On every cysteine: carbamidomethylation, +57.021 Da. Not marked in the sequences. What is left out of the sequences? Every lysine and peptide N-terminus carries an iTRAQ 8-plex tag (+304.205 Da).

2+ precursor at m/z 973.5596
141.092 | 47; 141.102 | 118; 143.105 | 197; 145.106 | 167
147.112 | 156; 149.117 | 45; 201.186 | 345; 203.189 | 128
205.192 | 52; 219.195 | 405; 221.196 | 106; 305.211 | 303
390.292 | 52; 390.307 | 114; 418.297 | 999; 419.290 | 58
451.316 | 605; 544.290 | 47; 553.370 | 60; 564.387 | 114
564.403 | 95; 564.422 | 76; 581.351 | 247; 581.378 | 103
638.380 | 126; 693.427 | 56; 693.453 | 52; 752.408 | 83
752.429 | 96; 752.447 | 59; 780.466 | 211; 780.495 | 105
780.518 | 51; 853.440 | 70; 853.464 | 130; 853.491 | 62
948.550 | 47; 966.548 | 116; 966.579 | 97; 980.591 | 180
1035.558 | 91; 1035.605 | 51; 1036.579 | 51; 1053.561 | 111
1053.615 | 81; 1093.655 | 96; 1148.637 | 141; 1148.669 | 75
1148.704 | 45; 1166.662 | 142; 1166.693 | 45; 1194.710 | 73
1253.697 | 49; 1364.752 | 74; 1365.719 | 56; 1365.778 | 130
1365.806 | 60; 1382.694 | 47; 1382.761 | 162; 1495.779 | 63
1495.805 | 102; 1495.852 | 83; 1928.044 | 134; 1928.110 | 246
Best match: IYGNTLSISEIK
Est. probability: 99%
Also possible: none
Error: -15.4 ppm | Share of listed intensity explained: 53% | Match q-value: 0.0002 | Measured neutral mass: 1945.105 Da | Stretches of unproven order: S7-I8
Assignments: 451.316 y1; 564.403 y2; 693.453 y3; 780.466 y4; 980.591 y6; 1093.655 y7; 1194.710 y8; 1365.778 y10; 418.297 b1; 581.351 b2; 638.380 b3; 752.429 b4; 853.464 b5; 966.548 b6; 1166.662 b8; 1253.697 b9; 1382.761 b10; 1495.852 b11; 948.550 b6-H2O; 1035.558 b7-H2O; 1036.579 b7-NH3; 1148.669 b8-H2O; 1364.752 b10-H2O; 1365.719 b10-NH3; 390.307 a1; 553.370 a2; 305.211 intact tag

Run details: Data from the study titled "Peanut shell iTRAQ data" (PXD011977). The sample derives from Arachis hypogaea. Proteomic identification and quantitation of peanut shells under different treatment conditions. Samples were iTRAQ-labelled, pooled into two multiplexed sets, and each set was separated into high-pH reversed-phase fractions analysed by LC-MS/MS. Sample conditions: run type: fraction series; material: shell; extract: high-pH reversed-phase peptide fraction; itraq channels: mixed treatment conditions. Protease used: trypsin. Instrument used: TripleTOF 5600.